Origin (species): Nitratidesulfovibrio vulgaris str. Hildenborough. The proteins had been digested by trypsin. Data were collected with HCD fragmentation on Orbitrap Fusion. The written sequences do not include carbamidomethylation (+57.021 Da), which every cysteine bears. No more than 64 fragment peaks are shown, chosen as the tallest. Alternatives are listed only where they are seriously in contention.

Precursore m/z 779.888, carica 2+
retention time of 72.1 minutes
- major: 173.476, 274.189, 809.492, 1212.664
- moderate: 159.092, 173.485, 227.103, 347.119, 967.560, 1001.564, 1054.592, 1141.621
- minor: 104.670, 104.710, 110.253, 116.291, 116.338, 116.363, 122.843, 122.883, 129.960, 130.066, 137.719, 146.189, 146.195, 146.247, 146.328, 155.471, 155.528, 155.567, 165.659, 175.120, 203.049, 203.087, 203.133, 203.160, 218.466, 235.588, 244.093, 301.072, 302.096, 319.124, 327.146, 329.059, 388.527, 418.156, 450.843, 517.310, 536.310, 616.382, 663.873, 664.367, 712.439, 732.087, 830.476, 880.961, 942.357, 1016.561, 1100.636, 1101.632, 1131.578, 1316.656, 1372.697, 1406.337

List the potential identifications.
WCASSGTPPLLDVR, very high, 99%

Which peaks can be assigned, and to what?
immonium W 159.092
y1 175.120
y2 274.189
a2 319.124
b2 347.119
b3 418.156
internal-PPLLD 536.310
y6 712.439
y7 809.492
y9 967.560
y10 1054.592
y11 1141.621
y12 1212.664
y13 1372.697

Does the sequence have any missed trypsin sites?
Zero missed sites.